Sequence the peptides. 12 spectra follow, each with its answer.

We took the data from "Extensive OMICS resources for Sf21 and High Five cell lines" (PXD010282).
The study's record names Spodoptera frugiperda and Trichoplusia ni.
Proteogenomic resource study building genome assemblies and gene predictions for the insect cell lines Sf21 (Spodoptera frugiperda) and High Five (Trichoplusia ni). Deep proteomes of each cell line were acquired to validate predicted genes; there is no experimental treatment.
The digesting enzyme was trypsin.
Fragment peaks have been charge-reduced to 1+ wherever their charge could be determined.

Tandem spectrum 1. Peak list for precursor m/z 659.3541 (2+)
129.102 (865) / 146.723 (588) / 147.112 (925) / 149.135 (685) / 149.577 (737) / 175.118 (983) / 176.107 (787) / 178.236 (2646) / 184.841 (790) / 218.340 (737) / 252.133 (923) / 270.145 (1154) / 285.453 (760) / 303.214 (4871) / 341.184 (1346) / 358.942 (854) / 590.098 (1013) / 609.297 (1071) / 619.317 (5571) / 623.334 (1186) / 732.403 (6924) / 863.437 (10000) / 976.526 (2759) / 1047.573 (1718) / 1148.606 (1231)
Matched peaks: y1 (175.118), y2 (303.214), y6 (619.317), y7 (732.403), y8 (863.437), y9 (976.526), y10 (1047.573), y11 (1148.606), y12 2+ (623.334), b3 (270.145), b4 (341.184), b3-H2O (252.133)
Top candidate: APTALMLGSGDKR isolated at M+1
Match probability: 0.99
Explained intensity: 76%
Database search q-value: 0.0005
Residues the ladder does not order: G8-D11

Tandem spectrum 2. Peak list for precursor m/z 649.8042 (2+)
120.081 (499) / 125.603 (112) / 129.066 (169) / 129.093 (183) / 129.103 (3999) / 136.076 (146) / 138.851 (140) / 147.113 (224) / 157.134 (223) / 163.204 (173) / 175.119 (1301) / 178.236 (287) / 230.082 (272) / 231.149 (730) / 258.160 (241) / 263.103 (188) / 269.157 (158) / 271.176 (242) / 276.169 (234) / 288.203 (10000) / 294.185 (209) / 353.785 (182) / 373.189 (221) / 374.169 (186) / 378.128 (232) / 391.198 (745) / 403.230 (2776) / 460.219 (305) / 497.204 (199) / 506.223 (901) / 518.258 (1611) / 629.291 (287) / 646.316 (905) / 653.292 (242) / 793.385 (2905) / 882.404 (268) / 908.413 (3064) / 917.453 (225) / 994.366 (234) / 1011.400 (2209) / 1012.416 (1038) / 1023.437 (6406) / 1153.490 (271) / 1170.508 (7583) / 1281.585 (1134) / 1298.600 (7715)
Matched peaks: y1 (175.119), y2 (288.203), y3 (403.230), y4 (518.258), y5 (646.316), y6 (793.385), y7 (908.413), y8 (1023.437), y9 (1170.508), b2 (276.169), b3 (391.198), b4 (506.223), b5 (653.292), b8 (1011.400), y2-NH3 (271.176), y5-NH3 (629.291), y9-NH3 (1153.490), b2-H2O (258.160), b3-H2O (373.189), b3-NH3 (374.169), b8-H2O 2+ (497.204), parent (1298.600), internal-FD (263.103), internal-FDD (378.128), imm(F) (120.081)
Top candidate: KFDDFQN(+0.98)DLR
Match probability: 0.99
Mass error: -0.0 ppm
Explained intensity: 83%
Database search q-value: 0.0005
Residues the ladder does not order: none

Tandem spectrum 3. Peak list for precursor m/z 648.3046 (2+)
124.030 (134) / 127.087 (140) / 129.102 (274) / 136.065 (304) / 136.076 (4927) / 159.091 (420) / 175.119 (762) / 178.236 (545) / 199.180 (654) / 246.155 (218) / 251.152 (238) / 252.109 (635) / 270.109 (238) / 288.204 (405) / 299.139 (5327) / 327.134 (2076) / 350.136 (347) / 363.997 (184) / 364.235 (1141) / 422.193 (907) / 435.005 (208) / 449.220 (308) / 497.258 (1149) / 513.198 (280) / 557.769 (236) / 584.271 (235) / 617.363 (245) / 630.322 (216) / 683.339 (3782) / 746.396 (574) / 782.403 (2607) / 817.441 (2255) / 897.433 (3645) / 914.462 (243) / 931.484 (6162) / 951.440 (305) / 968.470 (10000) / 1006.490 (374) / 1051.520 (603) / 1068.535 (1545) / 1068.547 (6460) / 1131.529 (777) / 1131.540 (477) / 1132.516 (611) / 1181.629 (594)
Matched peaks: y1 (175.119), y2 (246.155), y4 (497.258), y5 (683.339), y6 (782.403), y7 (897.433), y7 2+ (449.220), y8 (968.470), y9 (1131.529), b2 (327.134), b4 (513.198), y8-NH3 (951.440), a2 (299.139), internal-NH (252.109), internal-YAD (350.136), imm(Y) (136.076), imm(W) (159.091)
Top candidate: YYADVWNHAR isolated at M+1
Match probability: 0.99
Explained intensity: 59%
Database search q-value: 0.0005
Residues the ladder does not order: N7-H8

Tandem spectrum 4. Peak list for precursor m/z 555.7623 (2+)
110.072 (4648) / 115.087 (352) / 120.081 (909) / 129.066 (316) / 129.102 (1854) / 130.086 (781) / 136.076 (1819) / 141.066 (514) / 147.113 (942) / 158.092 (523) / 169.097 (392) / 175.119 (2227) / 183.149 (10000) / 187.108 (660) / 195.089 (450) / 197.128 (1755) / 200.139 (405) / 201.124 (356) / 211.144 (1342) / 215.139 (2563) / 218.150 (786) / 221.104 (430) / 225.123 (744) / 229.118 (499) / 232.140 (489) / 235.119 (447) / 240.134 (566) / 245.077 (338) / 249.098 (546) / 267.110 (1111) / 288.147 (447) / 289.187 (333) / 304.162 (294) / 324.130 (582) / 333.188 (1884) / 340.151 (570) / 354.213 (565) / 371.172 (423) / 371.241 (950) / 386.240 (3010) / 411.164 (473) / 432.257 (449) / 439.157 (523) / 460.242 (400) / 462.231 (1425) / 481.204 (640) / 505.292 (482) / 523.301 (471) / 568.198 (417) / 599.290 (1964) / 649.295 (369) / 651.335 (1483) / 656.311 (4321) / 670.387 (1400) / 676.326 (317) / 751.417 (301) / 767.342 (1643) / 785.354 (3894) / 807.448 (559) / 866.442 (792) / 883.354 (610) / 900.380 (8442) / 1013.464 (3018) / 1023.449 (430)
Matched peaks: y1 (175.119), y2 (232.140), y3 (333.188), y4 (462.231), y5 (599.290), y6 (656.311), y7 (785.354), y8 (900.380), y9 (1013.464), b2 (211.144), b6 (649.295), y1-NH3 (158.092), y7-H2O (767.342), y8-NH3 (883.354), a2 (183.149), internal-GH (195.089), internal-ID-CO (201.124), internal-ID (229.118), internal-DE (245.077), internal-HE-H2O (249.098), internal-HE (267.110), internal-EGH (324.130), internal-DEGH (439.157), imm(H) (110.072)
Top candidate: PIDEGHETGR
Match probability: 0.99
Mass error: -0.1 ppm
Explained intensity: 62%
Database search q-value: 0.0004
Residues the ladder does not order: none

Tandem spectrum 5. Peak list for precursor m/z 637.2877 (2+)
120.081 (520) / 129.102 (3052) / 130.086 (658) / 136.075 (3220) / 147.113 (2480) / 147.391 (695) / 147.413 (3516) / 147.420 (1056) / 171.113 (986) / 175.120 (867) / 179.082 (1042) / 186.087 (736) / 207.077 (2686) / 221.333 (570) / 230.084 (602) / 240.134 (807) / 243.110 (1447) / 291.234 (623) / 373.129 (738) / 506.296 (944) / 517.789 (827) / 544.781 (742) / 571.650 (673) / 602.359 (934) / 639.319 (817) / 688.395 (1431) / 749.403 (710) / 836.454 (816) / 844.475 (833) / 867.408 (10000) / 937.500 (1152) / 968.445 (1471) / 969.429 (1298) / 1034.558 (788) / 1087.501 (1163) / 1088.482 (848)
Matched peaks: y1 (175.120), y5 (639.319), y7 (867.408), y9 (1087.501), b2 (186.087), b3 (243.110), imm(Y) (136.075)
Top candidate: GQGYPMSDYVR isolated at M+1
Match probability: 0.98
Explained intensity: 35%
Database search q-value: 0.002
Residues the ladder does not order: G1-Q2, P5-M6, S7-V10

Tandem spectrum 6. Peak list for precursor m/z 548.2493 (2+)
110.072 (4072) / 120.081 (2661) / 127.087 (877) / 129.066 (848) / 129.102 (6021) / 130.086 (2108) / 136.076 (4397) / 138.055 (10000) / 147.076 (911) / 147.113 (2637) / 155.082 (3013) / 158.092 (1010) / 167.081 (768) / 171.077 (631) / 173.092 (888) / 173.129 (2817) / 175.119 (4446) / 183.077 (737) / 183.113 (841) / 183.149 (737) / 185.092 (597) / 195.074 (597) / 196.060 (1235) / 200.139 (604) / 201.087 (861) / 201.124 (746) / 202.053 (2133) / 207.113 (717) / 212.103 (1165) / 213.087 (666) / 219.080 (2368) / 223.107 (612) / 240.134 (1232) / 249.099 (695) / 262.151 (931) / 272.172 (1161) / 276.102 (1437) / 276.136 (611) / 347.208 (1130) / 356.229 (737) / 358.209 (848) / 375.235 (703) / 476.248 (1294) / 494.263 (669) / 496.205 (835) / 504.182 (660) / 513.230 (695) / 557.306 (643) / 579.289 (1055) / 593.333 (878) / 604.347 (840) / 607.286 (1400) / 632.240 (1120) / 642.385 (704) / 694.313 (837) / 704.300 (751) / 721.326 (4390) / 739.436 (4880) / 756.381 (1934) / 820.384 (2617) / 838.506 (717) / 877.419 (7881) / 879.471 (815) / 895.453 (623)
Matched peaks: y1 (175.119), y3 (347.208), y4 (476.248), y5 (607.286), y6 (721.326), y8 (877.419), b2 (219.080), b3 (276.102), y1-NH3 (158.092), y6-NH3 (704.300), b2-CH4SO (155.082), b3-CH4SO (212.103)
Top candidate: AM(+15.99)GVNMETAR
Match probability: 0.99
Mass error: -0.7 ppm
Explained intensity: 28%
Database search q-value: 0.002
Residues the ladder does not order: A1-M2, T8-A9

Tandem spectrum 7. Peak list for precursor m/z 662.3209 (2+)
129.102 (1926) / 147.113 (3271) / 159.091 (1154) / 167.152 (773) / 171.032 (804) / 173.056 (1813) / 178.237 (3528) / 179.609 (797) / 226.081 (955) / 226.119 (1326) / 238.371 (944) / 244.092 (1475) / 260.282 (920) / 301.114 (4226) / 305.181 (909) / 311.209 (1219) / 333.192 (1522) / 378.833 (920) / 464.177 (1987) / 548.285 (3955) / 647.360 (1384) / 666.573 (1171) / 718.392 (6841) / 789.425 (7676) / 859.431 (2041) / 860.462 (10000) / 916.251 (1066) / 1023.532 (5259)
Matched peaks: y1 (147.113), y2 (333.192), y4 (548.285), y5 (647.360), y6 (718.392), y7 (789.425), y8 (860.462), y9 (1023.532), b2 (173.056), b3 (301.114), b4 (464.177), y1-H2O (129.102), internal-N(+0.98)Q (244.092), imm(W) (159.091)
Top candidate: GN(+0.98)QYAAAVTNWK
Match probability: 0.98
Mass error: +1.3 ppm
Explained intensity: 75%
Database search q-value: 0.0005
Residues the ladder does not order: G1-N2, T9-N10

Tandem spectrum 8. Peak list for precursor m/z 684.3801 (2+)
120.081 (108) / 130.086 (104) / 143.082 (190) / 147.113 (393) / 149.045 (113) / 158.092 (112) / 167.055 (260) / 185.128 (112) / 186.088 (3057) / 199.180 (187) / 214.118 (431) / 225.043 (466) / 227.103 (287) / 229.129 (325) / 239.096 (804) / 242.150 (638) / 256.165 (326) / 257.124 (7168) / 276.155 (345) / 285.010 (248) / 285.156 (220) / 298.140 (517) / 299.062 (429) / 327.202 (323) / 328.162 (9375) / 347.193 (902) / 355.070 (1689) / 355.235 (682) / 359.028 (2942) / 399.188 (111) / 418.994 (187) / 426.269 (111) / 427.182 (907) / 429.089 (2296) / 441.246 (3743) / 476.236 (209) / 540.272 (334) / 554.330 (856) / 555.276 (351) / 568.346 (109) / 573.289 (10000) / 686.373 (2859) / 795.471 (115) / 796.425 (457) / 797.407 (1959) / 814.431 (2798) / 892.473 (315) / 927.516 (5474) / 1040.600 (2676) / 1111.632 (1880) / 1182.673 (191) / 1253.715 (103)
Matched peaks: y1 (147.113), y2 (276.155), y3 (347.193), y4 (476.236), y5 (573.289), y6 (686.373), y7 (814.431), y8 (927.516), y9 (1040.600), y10 (1111.632), y11 (1182.673), y12 (1253.715), b2 (186.088), b3 (257.124), b4 (328.162), b5 (441.246), b6 (554.330), b8 (795.471), y1-NH3 (130.086), y5-H2O (555.276), y7-H2O (796.425), y7-NH3 (797.407), a2 (158.092), a3 (229.129), internal-AA (143.082), internal-AL (185.128), internal-AAA (214.118), internal-PE (227.103), internal-LQ (242.150), internal-AAL (256.165), internal-PEA (298.140), internal-AAAL (327.202), internal-LLQ (355.235), internal-ALLQ (426.269), internal-PEAE (427.182)
Top candidate: (+43.01)-AAAALLQIPEAEK
Match probability: 0.90
Mass error: +0.0 ppm
Explained intensity: 85%
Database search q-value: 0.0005
Residues the ladder does not order: none

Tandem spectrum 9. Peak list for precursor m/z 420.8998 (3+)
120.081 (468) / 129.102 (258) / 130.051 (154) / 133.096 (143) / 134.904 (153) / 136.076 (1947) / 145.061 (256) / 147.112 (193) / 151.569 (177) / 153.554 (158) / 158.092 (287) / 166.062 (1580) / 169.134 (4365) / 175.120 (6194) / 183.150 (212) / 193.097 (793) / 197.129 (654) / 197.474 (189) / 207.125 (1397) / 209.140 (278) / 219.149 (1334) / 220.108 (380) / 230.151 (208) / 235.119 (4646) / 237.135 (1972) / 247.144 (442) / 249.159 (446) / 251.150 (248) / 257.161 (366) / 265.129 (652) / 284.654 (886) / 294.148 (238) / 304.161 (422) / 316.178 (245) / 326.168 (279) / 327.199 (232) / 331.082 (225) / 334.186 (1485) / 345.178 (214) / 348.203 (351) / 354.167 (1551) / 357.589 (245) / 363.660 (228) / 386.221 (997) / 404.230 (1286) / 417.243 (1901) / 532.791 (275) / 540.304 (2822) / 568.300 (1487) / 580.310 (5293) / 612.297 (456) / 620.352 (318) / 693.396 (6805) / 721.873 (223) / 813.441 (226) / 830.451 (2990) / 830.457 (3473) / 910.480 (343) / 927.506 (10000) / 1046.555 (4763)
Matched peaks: y1 (175.120), y2 (304.161), y3 (417.243), y4 (580.310), y5 (693.396), y6 (830.451), y7 (927.506), y8 2+ (532.791), b2 (197.129), b3 (334.186), b5 (568.300), b5 2+ (284.654), y1-NH3 (158.092), y7-NH3 (910.480), y8-H2O (1046.555), b3-H2O (316.178), a2 (169.134), a5 (540.304), internal-HP-CO (207.125), internal-VH-CO (209.140), internal-HP (235.119), internal-VH (237.135), internal-HL (251.150), internal-PHL (348.203), imm(Y) (136.076)
Top candidate: PVHPHLYIER
Match probability: 0.99
Mass error: +0.1 ppm
Explained intensity: 77%
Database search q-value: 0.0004
Residues the ladder does not order: P1-V2

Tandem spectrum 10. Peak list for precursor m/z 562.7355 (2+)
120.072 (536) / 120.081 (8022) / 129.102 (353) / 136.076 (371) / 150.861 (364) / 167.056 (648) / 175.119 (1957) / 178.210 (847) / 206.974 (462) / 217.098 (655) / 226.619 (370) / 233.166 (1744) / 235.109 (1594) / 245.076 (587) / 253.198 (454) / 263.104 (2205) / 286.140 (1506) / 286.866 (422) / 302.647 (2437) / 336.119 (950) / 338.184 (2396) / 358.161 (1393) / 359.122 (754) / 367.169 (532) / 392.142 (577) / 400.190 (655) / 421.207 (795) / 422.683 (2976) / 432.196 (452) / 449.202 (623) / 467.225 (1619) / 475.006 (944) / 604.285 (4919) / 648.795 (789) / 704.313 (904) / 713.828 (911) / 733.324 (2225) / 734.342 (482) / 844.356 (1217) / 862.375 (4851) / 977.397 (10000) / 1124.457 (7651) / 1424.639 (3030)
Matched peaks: y1 (175.119), y2 (338.184), y3 (467.225), y4 (604.285), y4 2+ (302.647), y5 (733.324), y5 2+ (367.169), y6 (862.375), y7 (977.397), b2 (263.104), b3 (392.142), y5-H2O 2+ (358.161), y6-H2O (844.356), y6-H2O 2+ (422.683), a2 (235.109), internal-DE (245.076), imm(F) (120.081), imm(Y) (136.076)
Top candidate: FDEEHEYR
Match probability: 0.99
Mass error: -0.5 ppm
Explained intensity: 65%
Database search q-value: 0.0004
Residues the ladder does not order: none

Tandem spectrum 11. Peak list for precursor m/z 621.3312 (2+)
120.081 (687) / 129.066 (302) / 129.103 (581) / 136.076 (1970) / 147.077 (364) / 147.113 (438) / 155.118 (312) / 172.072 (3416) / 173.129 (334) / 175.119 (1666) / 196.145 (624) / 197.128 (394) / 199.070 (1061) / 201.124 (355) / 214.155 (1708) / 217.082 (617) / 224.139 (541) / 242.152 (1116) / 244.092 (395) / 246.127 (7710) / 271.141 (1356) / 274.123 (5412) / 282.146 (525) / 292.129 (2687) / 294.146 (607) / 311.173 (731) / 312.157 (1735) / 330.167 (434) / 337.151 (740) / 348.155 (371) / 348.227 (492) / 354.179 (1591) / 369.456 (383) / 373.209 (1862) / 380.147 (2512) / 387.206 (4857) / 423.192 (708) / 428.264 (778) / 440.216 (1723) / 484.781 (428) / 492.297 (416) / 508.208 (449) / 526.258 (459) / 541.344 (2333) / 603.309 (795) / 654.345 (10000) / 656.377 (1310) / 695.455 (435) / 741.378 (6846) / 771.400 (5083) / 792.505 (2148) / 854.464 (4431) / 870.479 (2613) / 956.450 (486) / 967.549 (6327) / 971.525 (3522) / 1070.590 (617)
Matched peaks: y1 (147.113), y3 (373.209), y6 (654.345), y7 (741.378), y8 (854.464), y9 (967.549), b2 (274.123), b3 (387.206), y1-H2O (129.103), a2 (246.127), internal-LS-CO (173.129), internal-LS (201.124), internal-SPP (282.146)
Top candidate: C(+57.02)LLLSPPSPEK isolated at M+1
Match probability: 0.90
Explained intensity: 48%
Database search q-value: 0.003
Residues the ladder does not order: C1-L2, P6-S8, P9-E10

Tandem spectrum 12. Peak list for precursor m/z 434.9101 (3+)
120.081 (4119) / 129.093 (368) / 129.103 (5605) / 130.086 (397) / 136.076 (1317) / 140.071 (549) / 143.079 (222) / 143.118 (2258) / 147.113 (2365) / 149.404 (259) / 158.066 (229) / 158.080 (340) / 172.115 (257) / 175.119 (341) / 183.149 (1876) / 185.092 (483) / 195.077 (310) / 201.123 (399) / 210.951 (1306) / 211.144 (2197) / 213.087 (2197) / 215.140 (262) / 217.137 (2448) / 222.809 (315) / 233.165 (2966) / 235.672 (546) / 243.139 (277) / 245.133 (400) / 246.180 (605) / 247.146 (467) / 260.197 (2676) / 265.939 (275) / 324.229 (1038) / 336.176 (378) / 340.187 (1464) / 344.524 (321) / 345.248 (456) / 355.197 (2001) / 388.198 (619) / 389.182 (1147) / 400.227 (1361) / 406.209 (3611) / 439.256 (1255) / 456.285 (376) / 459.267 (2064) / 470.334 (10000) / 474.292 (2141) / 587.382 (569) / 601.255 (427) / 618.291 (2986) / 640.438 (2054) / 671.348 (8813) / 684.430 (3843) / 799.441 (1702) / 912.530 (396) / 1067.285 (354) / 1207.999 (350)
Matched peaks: y1 (147.113), y2 (246.180), y3 (345.248), y4 (474.292), y5 (587.382), y6 (684.430), y7 (799.441), y7 2+ (400.227), b3 (406.209), b5 (618.291), y1-H2O (129.103), y1-NH3 (130.086), y4-H2O (456.285), b3-H2O (388.198), b3-NH3 (389.182), b5-NH3 (601.255), internal-PLE (340.187), internal-PLEV (439.256), imm(Y) (136.076)
Top candidate: KNYPDPLEVVK isolated at M+1
Match probability: 0.99
Explained intensity: 36%
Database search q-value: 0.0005
Residues the ladder does not order: K1-Y3